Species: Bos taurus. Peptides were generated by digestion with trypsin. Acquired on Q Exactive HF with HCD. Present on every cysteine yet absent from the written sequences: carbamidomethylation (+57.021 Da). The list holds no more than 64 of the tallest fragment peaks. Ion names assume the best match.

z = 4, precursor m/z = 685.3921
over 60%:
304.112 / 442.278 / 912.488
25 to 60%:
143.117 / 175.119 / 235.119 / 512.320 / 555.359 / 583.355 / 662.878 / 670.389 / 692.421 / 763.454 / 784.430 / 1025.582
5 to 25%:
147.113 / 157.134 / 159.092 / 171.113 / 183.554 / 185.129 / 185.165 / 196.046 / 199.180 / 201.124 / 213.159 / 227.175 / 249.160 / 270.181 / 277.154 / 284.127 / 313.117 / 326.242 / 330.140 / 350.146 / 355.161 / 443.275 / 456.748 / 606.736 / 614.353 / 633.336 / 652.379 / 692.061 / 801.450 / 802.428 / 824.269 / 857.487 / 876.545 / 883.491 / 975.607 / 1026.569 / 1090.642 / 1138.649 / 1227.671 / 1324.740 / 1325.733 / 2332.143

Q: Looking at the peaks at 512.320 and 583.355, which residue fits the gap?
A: Difference 71.035, in line with alanine (A) (residue mass 71.037).

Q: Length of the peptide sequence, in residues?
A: It contains 24 residues.

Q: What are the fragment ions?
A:
  175.119 y1
  442.278 y4
  555.359 y5
  692.421 y6
  763.454 y7
  876.545 y8
  975.607 y9
  1090.642 y10
  614.353 y11(2+)
  1324.740 y12
  662.878 y12(2+)
  857.487 y15(2+)
  652.379 y17(3+)
  512.320 b4
  583.355 b5
  670.389 b6
  784.430 b7
  912.488 b8
  456.748 b8(2+)
  1025.582 b9
  1138.649 b10
  1026.569 y18-NH3(2+)
  143.117 GL-CO internal
  157.134 LA-CO internal
  171.113 GL internal
  185.129 LA internal
  185.165 VL-CO internal
  199.180 LL-CO internal
  213.159 VL internal
  227.175 LL internal
  235.119 PH internal
  249.160 LY-CO internal
  277.154 LY internal
  330.140 SNQ internal
  350.146 PHD internal
  633.336 PHDVLA internal
  1325.733 y12 M+1

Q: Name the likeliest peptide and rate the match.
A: RLELASNQLLYLPHDVLAHLPGLR
Match confidence: secure

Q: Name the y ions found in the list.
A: y1, y4, y5, y6, y7, y8, y9, y10, y11, y12, y15 and y17.

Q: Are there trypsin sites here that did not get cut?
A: Total missed: 1 (after R1).

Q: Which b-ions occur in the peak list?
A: b4, b5, b6, b7, b8, b9 and b10.